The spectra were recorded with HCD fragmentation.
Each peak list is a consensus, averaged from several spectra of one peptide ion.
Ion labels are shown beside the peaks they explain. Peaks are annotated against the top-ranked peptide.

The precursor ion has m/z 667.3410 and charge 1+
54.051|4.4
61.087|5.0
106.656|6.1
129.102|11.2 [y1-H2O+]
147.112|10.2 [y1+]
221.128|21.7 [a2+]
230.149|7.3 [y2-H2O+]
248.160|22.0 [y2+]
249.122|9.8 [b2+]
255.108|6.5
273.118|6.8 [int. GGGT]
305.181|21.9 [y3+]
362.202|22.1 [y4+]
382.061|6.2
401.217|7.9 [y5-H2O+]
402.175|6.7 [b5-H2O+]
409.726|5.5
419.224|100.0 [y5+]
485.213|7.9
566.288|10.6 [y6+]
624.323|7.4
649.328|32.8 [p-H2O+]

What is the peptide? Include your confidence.
TFGGGTK
ID confidence: firm
Alternatives: none close

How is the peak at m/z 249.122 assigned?
m/z 249.122 is b2+: the first 2 residues (TF), charge 1+.